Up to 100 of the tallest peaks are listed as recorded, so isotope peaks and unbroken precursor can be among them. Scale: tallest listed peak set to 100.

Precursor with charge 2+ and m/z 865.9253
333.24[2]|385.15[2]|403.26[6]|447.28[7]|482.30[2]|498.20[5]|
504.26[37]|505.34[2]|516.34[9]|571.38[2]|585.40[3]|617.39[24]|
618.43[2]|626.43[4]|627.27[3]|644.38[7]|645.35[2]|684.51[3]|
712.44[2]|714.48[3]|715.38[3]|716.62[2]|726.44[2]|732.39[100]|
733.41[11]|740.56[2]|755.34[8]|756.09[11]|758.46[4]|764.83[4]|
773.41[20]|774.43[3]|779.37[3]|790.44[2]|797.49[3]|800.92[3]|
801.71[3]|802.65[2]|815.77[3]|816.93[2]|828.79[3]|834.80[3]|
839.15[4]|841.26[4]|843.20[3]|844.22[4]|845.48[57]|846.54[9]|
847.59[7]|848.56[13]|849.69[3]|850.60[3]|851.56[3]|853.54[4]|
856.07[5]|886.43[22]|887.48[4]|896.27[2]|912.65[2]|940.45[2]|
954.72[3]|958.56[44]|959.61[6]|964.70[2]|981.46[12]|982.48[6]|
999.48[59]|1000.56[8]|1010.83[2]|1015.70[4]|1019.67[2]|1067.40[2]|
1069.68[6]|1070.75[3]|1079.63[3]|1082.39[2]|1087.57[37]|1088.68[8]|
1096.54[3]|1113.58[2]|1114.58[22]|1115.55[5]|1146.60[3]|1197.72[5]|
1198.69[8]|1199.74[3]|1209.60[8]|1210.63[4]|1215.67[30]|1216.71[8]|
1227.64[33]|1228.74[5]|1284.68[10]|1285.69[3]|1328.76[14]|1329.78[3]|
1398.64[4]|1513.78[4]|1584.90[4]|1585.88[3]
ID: SDAELQELIDLGNDAK, almost certain
Mods: none
Formula: C72H119N19O30
Precursor mass error: -0.6 ppm
Intensity explained: 82%
Backbone bonds with an ion: 12 of 15
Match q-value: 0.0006
Source protein: RNA polymerase sigma factor SigA (sigA, A0A1M5YIN6)
Position in protein: 327-342
Species: Butyrivibrio fibrisolvens
Observed mass: 1729.836 Da
Assignments:
y3 333.24
y4 447.28
y5 504.26
y6 617.39
y7 732.39
y8 845.48
y9 958.56
y10 1087.57
y11 1215.67
y12 1328.76
b4 403.26
b5 516.34
b6 644.38
b7 773.41
b8 886.43
b9 999.48
b10 1114.58
b11 1227.64
b12 1284.68
b13 1398.64
b14 1513.78
b15 1584.90
y7-NH3 715.38
y9-H2O 940.45
y10-H2O 1069.68
y11-H2O 1197.72
y11-NH3 1198.69
y14-H2O²⁺ 756.09
b4-H2O 385.15
b5-H2O 498.20
b6-H2O 626.43
b7-H2O 755.34
b9-H2O 981.46
b10-H2O 1096.54
b11-H2O 1209.60
y5 13C 505.34
y6 13C 618.43
b6 13C 645.35
y7 13C 733.41
b7 13C 774.43
y8 13C 846.54
b8 13C 887.48
y9 13C 959.61
b9 13C 1000.56
y10-H2O 13C 1070.75
y10 13C 1088.68
b10 13C 1115.55
y11 13C 1216.71
b11 13C 1228.74
b12 13C 1285.69
y12 13C 1329.78
b15 13C 1585.88

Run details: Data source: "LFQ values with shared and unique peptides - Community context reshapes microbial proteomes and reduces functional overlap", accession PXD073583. Cell pellets sonicated, proteins separated by SDS-PAGE with in-gel digestion, or S-Trap plus basic pH reversed-phase fractionation for pairwise pellets; supernatants enriched with StrataClean beads then gel. C18 nanoLC, CID data-dependent MS/MS on LTQ Orbitrap, Velos Pro or Elite. Recorded for this sample: medium: YCFA medium. Cleavage enzyme: trypsin. The data were collected using CID fragmentation. Fragment masses are of low resolution, good to about 0.5 m/z.